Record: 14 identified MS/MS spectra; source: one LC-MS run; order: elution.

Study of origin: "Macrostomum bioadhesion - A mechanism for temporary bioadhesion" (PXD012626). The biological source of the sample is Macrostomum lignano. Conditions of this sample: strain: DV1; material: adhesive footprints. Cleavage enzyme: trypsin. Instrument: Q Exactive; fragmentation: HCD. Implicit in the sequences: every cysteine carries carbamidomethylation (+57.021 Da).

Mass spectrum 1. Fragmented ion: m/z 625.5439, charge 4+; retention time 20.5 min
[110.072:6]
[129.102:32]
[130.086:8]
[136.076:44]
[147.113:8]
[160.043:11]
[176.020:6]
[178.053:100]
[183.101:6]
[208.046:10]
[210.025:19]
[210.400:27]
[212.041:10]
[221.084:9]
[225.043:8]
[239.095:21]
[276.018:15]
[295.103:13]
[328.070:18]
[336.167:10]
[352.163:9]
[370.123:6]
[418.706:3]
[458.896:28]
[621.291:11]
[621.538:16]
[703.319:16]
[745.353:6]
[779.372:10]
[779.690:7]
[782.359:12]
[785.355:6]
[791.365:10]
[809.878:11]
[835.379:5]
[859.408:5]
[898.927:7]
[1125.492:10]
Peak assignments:
- 147.113: y1 +K
- 703.319: y6
- 352.163: y6^2
- 458.896: y11^3
- 745.353: y12^2 +D
- 809.878: y13^2 +E
- 859.408: y14^2 +V
- 779.372: y19^3
- 782.359: b6
- 1125.492: b9 +VED
- 898.927: b14^2
- 129.102: y1-18
- 130.086: y1-17
- 621.291: precursor-17^4
- 136.076: imm. Y
- 621.538: precursor-17^4 isotope
Leading candidate: YNRYGQVEDVRCQKPCQGNK (strong)
Modified residues: only the fixed ones; Matched intensity: 42%; Cleavages seen: 7 of 19

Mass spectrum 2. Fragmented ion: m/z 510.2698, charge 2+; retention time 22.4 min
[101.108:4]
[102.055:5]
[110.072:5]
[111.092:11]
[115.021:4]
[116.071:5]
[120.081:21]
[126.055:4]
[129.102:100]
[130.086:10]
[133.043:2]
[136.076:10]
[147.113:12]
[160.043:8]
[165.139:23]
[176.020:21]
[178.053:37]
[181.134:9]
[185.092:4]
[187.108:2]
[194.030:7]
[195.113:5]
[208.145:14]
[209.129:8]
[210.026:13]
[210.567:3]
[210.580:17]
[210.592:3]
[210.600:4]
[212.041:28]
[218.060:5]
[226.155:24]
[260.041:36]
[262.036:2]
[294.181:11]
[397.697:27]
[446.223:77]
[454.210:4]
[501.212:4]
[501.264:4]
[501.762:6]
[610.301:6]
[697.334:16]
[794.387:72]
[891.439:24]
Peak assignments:
- 147.113: y1 +K
- 294.181: y2 +F
- 454.210: y3 +C
- 610.301: y5 +VG
- 697.334: y6 +S
- 794.387: y7 +P
- 397.697: y7^2
- 891.439: y8 +P
- 446.223: y8^2
- 226.155: b2 +KP
- 129.102: y1-18
- 130.086: y1-17
- 208.145: b2-18
- 209.129: b2-17
- 101.108: a1
- 501.264: precursor-18^2
- 501.762: precursor-17^2
- 185.092: internal PS
- 187.108: internal SV
- 195.113: internal PP
- 218.060: internal GC
- 501.212: internal PSVGC
- 120.081: imm. F
- 133.043: imm. C(cam)
Leading candidate: KPPSVGCFK (very strong)
Modified residues: only the fixed ones; Matched intensity: 64%; Cleavages seen: 7 of 8

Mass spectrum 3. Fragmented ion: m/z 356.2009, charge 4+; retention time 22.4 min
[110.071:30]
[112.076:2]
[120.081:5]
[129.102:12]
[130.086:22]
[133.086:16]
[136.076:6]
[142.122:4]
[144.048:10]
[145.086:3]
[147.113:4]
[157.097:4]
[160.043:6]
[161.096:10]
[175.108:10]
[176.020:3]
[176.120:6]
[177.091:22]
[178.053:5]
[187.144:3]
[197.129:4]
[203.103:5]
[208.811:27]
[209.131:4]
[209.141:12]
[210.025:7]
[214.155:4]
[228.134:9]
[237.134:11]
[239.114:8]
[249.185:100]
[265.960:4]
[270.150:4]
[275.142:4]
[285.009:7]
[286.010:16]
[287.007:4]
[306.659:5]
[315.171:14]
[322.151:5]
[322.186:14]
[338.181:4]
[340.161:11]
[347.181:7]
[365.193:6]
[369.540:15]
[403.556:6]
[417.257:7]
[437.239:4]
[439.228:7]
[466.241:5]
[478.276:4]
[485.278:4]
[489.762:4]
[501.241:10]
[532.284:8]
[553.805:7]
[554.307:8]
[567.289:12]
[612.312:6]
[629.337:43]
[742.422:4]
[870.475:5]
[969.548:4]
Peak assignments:
- 147.113: y1 +K
- 417.257: y3 +RN
- 209.131: y3^2
- 532.284: y4 +D
- 629.337: y5 +P
- 315.171: y5^2
- 742.422: y6 +L
- 870.475: y7 +Q
- 969.548: y8 +V
- 485.278: y8^2
- 553.805: y9^2 +H
- 369.540: y9^3
- 129.102: y1-18
- 130.086: y1-17
- 612.312: y5-17
- 306.659: y5-17^2
- 197.129: b2-18
- 187.144: a2
- 322.151: internal TTH-18
- 338.181: internal THV
- 340.161: internal TTH
- 365.193: internal HVQ
- 439.228: internal TTHV
- 466.241: internal THVQ
- 478.276: internal HVQL
- 110.071: imm. H
- 554.307: y9^2 isotope
Leading candidate: ITTHVQLPDRNK (very strong)
Modified residues: none; Matched intensity: 39%; Cleavages seen: 8 of 11; Protein: VWFA domain-containing protein (BOX15_Mlig022224g1, A0A267GJ37)

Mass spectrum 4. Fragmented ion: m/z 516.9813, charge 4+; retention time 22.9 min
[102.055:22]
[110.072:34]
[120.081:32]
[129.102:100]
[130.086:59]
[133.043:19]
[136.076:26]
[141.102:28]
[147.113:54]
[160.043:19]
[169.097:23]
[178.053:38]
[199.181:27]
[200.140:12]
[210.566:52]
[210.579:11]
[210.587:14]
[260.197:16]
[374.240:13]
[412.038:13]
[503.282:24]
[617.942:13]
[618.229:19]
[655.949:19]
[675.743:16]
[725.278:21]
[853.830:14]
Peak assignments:
- 147.113: y1 +K
- 260.197: y2 +I
- 374.240: y3 +N
- 503.282: y4 +E
- 655.949: y15^3
- 725.278: b11^2
- 129.102: y1-18
- 130.086: y1-17
- 102.055: imm. E
- 133.043: imm. C(cam)
Leading candidate: VDEREDRCNCDLENIK (strong)
Modified residues: only the fixed ones; Matched intensity: 47%; Cleavages seen: 6 of 15

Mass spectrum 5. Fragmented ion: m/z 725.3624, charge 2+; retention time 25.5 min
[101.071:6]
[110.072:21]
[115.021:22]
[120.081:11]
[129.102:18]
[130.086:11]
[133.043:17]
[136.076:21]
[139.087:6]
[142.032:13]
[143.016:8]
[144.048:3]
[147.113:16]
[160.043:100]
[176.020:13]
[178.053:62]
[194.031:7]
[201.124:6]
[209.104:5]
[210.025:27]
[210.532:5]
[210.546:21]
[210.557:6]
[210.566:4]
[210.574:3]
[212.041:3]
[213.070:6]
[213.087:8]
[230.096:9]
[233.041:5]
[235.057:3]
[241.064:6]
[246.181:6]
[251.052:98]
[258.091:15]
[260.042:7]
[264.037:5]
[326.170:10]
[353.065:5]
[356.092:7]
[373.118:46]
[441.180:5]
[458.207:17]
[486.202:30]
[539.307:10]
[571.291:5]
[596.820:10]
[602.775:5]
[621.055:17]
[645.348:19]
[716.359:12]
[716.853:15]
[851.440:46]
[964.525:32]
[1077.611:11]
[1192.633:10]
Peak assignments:
- 147.113: y1 +K
- 246.181: y2 +V
- 851.440: y7
- 964.525: y8 +I
- 1077.611: y9 +L
- 539.307: y9^2
- 1192.633: y10 +D
- 596.820: y10^2
- 645.348: y11^2 +P
- 258.091: b2 +CP
- 373.118: b3 +D
- 486.202: b4 +L
- 602.775: b10^2
- 129.102: y1-18
- 130.086: y1-17
- 133.043: a1
- 230.096: a2
- 458.207: a4
- 716.359: precursor-18^2
- 716.853: precursor-17^2
- 326.170: internal PDL
Leading candidate: CPDLISTRTCVK (very strong)
Modified residues: only the fixed ones; Matched intensity: 40%; Cleavages seen: 7 of 11

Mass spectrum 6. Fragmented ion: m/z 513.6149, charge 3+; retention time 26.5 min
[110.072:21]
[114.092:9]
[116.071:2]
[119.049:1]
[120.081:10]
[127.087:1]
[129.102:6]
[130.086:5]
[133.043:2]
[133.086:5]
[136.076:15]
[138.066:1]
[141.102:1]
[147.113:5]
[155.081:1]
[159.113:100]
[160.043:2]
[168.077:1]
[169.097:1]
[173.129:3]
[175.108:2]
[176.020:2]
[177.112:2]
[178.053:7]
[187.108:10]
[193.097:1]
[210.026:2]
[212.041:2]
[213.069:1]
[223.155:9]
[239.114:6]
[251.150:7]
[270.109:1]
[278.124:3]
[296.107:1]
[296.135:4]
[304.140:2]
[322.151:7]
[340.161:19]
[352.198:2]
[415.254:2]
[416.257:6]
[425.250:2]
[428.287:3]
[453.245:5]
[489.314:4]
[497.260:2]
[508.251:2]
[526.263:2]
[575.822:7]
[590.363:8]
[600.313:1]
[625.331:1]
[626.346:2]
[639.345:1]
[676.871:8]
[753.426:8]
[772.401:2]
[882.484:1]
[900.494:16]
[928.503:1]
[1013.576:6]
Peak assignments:
- 147.113: y1 +K
- 489.314: y4 +SRV
- 590.363: y5 +T
- 753.426: y6 +Y
- 900.494: y7 +F
- 1013.576: y8 +I
- 575.822: y9^2 +H
- 626.346: y10^2 +T
- 676.871: y11^2 +T
- 187.108: b2 +SV
- 526.263: b5 +TTH
- 639.345: b6 +I
- 129.102: y1-18
- 130.086: y1-17
- 882.484: y7-18
- 169.097: b2-18
- 508.251: b5-18
- 159.113: a2
- 223.155: internal HI-28
- 239.114: internal TH
- 251.150: internal HI
- 322.151: internal TTH-18
- 340.161: internal TTH
- 352.198: internal THI
- 453.245: internal TTHI
- 110.072: imm. H
- 120.081: imm. F
- 136.076: imm. Y
Leading candidate: SVTTHIFYTSRVK (very strong)
Modified residues: none; Matched intensity: 78%; Cleavages seen: 9 of 12

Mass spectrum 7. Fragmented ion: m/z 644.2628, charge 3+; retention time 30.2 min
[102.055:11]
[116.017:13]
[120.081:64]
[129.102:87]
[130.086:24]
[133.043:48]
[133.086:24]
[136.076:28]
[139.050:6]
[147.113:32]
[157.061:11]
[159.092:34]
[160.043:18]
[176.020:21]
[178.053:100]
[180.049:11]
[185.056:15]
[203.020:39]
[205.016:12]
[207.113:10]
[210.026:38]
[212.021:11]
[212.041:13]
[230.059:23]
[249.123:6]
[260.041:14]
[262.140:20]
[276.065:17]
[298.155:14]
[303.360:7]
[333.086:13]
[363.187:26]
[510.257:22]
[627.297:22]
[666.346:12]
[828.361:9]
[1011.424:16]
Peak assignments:
- 147.113: y1 +K
- 262.140: y2 +D
- 363.187: y3 +T
- 510.257: y4 +F
- 666.346: y6 +GV
- 1011.424: y9 +DDD
- 828.361: y15^2
- 276.065: b2 +CD
- 333.086: b3 +G
- 129.102: y1-18
- 130.086: y1-17
- 133.043: a1
- 120.081: imm. F
- 159.092: imm. W
Leading candidate: CDGSADWKDDDGVFTDK (very strong)
Modified residues: only the fixed ones; Matched intensity: 48%; Cleavages seen: 8 of 16

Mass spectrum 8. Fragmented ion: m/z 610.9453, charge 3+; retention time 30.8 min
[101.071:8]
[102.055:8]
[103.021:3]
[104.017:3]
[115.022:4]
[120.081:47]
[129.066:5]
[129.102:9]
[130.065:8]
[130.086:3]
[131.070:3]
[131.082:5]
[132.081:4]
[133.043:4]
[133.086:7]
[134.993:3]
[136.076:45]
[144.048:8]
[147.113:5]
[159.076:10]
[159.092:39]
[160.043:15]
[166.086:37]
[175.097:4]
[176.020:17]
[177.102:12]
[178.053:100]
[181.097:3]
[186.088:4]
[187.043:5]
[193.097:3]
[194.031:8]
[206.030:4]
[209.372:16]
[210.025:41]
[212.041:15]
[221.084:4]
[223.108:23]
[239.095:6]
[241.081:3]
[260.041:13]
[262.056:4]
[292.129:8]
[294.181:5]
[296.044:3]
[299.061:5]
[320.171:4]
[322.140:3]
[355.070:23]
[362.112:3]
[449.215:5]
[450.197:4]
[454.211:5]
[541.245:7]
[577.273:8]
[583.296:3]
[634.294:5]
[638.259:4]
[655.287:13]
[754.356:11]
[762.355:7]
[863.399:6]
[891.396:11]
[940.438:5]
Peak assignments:
- 147.113: y1 +K
- 294.181: y2 +F
- 454.211: y3 +C
- 541.245: y4 +S
- 655.287: y5 +N
- 754.356: y6 +V
- 940.438: y7 +W
- 320.171: b2 +RY
- 449.215: b3 +E
- 577.273: b4 +Q
- 634.294: b5 +G
- 762.355: b6 +Q
- 891.396: b7 +E
- 129.102: y1-18
- 130.086: y1-17
- 638.259: y5-17
- 863.399: a7
- 362.112: internal NSC
- 101.071: imm. Q
- 102.055: imm. E
- 120.081: imm. F
- 133.043: imm. C(cam)
- 136.076: imm. Y
- 159.092: imm. W
Leading candidate: RYEQGQEWVNSCFK (very strong)
Modified residues: only the fixed ones; Matched intensity: 37%; Cleavages seen: 12 of 13

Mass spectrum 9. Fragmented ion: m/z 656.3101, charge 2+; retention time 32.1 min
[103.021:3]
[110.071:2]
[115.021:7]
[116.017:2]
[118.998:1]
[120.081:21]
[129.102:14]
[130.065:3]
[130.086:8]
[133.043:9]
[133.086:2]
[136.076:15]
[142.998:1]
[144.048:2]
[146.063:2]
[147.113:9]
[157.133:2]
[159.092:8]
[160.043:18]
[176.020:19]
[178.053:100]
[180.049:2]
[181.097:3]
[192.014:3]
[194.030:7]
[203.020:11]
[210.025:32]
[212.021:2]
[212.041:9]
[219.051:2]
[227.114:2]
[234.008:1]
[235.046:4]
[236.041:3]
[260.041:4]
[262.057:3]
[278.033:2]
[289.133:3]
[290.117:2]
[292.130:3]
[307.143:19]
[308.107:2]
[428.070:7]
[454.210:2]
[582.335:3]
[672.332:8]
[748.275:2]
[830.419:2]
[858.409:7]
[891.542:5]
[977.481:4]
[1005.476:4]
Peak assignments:
- 147.113: y1 +K
- 307.143: y2 +C
- 454.210: y3 +F
- 672.332: b6
- 858.409: b7 +W
- 1005.476: b8 +F
- 129.102: y1-18
- 130.086: y1-17
- 289.133: y2-18
- 290.117: y2-17
- 227.114: b2-17
- 830.419: a7
- 977.481: a8
- 120.081: imm. F
- 133.043: imm. C(cam)
- 159.092: imm. W
Leading candidate: SREIGEWFCK (strong)
Modified residues: only the fixed ones; Matched intensity: 30%; Cleavages seen: 4 of 9

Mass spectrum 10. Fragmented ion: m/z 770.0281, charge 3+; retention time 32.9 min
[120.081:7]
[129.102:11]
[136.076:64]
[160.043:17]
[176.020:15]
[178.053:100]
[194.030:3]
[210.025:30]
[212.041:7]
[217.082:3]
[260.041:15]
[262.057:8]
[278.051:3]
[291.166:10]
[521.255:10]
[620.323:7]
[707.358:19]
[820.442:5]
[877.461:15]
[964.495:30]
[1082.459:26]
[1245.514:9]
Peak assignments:
- 291.166: y3 +SGK
- 521.255: y5 +TE
- 620.323: y6 +V
- 707.358: y7 +S
- 820.442: y8 +I
- 877.461: y9 +G
- 964.495: y10 +S
- 1082.459: b9
- 1245.514: b10 +Y
- 129.102: y1-18
- 217.082: internal TD
- 136.076: imm. Y
Leading candidate: ECYRLGSTDYVSGISVTESGK (strong)
Modified residues: only the fixed ones; Matched intensity: 51%; Cleavages seen: 9 of 20

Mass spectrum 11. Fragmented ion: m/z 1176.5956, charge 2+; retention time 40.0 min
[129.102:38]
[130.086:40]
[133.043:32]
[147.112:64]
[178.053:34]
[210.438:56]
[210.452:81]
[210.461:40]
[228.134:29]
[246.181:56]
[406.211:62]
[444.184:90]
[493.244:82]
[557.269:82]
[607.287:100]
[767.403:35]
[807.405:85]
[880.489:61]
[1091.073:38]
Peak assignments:
- 147.112: y1 +K
- 246.181: y2 +V
- 406.211: y3 +C
- 493.244: y4 +S
- 607.287: y5 +N
- 807.405: y7 +SI
- 444.184: b4
- 557.269: b5 +L
- 767.403: b7 +PI
- 880.489: b8 +L
- 129.102: y1-18
- 130.086: y1-17
- 228.134: internal IN
- 133.043: imm. C(cam)
Leading candidate: GDRDLPILSFSGSTVSINSCVK (strong)
Modified residues: only the fixed ones; Matched intensity: 77%; Cleavages seen: 10 of 21

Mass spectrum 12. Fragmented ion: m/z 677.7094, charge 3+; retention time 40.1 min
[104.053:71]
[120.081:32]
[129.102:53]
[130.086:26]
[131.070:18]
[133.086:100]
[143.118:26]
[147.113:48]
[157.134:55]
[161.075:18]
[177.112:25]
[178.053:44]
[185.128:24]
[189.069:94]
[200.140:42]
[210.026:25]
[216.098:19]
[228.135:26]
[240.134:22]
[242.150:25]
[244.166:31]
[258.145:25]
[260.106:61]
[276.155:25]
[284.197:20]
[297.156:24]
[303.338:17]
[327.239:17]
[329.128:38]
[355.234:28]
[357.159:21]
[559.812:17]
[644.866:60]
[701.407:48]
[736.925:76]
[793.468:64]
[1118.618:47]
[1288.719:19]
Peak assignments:
- 147.113: y1 +K
- 276.155: y2 +E
- 1118.618: y11
- 559.812: y11^2
- 1288.719: y13 +GI
- 644.866: y13^2
- 701.407: y14^2 +L
- 736.925: y15^2 +A
- 793.468: y16^2 +L
- 189.069: b2 +MG
- 260.106: b3 +A
- 129.102: y1-18
- 130.086: y1-17
- 258.145: y2-18
- 329.128: b4-18
- 161.075: a2
- 157.134: internal LA-28
- 185.128: internal LA
- 216.098: internal GAS
- 228.135: internal GIG
- 242.150: internal ALG
- 284.197: internal VLA
- 355.234: internal LALG
- 104.053: imm. M
Leading candidate: MGASVLALGIGTGISRSALEK (strong)
Modified residues: none; Matched intensity: 69%; Cleavages seen: 9 of 20

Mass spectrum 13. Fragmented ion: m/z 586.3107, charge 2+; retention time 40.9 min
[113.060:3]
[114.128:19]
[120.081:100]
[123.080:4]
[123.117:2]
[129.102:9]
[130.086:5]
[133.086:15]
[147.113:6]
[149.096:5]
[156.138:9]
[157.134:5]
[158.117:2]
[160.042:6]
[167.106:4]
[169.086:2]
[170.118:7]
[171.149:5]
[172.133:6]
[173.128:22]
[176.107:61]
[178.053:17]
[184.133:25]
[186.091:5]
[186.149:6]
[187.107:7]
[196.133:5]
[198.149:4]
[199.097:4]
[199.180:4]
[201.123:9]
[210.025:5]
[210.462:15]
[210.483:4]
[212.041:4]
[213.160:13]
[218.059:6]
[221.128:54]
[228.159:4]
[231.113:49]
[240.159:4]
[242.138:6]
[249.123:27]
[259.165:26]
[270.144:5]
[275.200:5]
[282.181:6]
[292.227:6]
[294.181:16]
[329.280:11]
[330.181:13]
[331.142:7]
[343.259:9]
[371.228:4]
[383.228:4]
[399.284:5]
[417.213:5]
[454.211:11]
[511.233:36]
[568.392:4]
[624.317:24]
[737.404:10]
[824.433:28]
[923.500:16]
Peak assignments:
- 147.113: y1 +K
- 294.181: y2 +F
- 454.211: y3 +C
- 511.233: y4 +G
- 624.317: y5 +I
- 737.404: y6 +L
- 824.433: y7 +S
- 923.500: y8 +V
- 249.123: b2 +FT
- 129.102: y1-18
- 130.086: y1-17
- 231.113: b2-18
- 330.181: b3-18
- 417.213: b4-18
- 221.128: a2
- 173.128: internal TV-28
- 187.107: internal VS
- 201.123: internal TV
- 218.059: internal GC
- 331.142: internal IGC
- 371.228: internal SLIG
- 120.081: imm. F
Leading candidate: FTVSLIGCFK (very strong)
Modified residues: only the fixed ones; Matched intensity: 56%; Cleavages seen: 8 of 9; Protein: VWFD domain-containing protein (BOX15_Mlig026350g1, A0A267GUZ7)

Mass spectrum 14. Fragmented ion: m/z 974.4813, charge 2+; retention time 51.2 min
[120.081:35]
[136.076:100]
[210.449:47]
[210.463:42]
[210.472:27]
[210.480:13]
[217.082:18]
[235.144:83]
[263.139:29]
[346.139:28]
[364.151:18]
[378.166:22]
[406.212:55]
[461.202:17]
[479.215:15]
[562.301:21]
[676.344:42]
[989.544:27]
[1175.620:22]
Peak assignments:
- 406.212: y3 +CVK
- 562.301: y5 +GV
- 676.344: y6 +N
- 989.544: y9 +TLV
- 1175.620: y10 +W
- 263.139: b2 +YV
- 378.166: b3 +D
- 479.215: b4 +T
- 461.202: b4-18
- 235.144: a2
- 217.082: internal DT
- 346.139: internal DTF-18
- 364.151: internal DTF
- 120.081: imm. F
- 136.076: imm. Y
Leading candidate: YVDTFFWTLVNGVCVK (strong)
Modified residues: only the fixed ones; Matched intensity: 81%; Cleavages seen: 8 of 15; Protein: GON domain-containing protein (A0A1I8G1P9)